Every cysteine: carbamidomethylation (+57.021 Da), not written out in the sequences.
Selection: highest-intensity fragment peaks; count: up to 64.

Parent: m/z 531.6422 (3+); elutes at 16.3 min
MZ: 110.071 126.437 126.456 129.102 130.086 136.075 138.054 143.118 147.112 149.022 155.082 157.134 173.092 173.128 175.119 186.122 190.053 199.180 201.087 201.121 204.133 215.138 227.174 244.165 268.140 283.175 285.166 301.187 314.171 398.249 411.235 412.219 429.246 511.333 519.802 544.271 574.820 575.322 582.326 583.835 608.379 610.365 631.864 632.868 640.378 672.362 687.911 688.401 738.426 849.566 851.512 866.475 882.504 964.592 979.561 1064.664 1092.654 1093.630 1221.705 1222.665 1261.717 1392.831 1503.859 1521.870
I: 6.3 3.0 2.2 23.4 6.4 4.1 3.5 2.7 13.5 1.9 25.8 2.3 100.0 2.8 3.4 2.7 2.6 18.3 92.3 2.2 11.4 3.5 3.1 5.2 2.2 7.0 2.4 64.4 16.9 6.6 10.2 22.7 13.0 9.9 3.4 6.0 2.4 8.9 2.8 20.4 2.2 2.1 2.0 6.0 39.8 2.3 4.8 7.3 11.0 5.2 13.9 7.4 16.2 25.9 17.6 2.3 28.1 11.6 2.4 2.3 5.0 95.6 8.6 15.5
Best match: AELIQRPLKDQPGK
Assignment confidence: confident
Modified residues: none | Chemical formula: C70H121N21O21 | Calculated mass: 1591.9046 Da | Matched intensity: 78% | Backbone bonds with an ion: 12 of 13 | Protein: Beta-mannosidase B (SMACR_01576, A0A8S8ZWR7) | Location: 297-310 | Taxon: Sordaria macrospora | Order not fixed by the main ion series: P7-L8
Labelled peaks: 173.092 (a2), 1392.831 (y12), 201.087 (b2), 301.187 (y3), 640.378 (y11^2), 155.082 (int(PG)), 129.102 (y1-H2O), 412.219 (y4-NH3), 583.835 (y10^2), 199.180 (int(LI-CO)), 314.171 (b3), 882.504 (y8), 1521.870 (y13), 147.112 (y1), 429.246 (y4), 204.133 (y2), 411.235 (y4-H2O), 511.333 (int(LIQR)), 575.322 (y10-NH3^2), 1503.859 (y13-H2O), 688.401 (y12-NH3^2), 283.175 (y3-H2O), 398.249 (int(IQR)), 130.086 (y1-NH3), 544.271 (y5), 687.911 (y12-H2O^2), 519.802 (y9^2), 227.174 (int(LI)), 582.326 (int(PLKDQ)), 186.122 (y2-H2O), 285.166 (int(QR)), 672.362 (y6), 631.864 (y11-NH3^2)

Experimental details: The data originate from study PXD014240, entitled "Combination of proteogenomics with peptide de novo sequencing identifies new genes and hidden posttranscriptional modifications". Sampled organism(s): Sordaria macrospora. The enzyme used for digestion was trypsin.